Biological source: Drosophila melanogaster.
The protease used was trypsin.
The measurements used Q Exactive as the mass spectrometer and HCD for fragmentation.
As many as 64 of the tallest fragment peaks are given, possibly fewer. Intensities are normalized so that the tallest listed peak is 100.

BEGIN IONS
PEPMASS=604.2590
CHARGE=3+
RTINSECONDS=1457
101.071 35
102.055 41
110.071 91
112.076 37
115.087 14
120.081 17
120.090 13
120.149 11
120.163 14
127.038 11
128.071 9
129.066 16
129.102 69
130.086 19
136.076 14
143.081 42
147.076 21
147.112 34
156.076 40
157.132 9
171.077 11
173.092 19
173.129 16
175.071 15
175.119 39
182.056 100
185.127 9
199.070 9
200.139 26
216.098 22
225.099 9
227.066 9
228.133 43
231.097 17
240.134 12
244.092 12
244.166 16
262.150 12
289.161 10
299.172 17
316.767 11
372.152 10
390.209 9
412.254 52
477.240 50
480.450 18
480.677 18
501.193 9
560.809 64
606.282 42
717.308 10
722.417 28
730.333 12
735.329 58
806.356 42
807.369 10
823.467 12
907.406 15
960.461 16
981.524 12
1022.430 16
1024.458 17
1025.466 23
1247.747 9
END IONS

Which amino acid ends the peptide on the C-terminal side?
R, that is, arginine.

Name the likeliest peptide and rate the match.
  SSNTEAAQDTAEESQSR (confident)

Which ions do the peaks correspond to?
735.329 y6; 477.240 y4; 606.282 y5; 806.356 y7; 102.055 immonium E; 175.119 y1; 101.071 immonium Q; 147.076 a2; 1022.430 y9; 907.406 y8; 175.071 b2; 262.150 y2; 717.308 y6-H2O; 372.152 b4-H2O; 390.209 y3; 501.193 b5-H2O

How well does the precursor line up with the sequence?
Error in ppm: -3.4 (calculated m/z 604.2610).

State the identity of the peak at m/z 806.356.
m/z 806.356: y7, the last 7 residues (AEESQSR), charge 1+.

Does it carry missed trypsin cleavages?
No site was missed.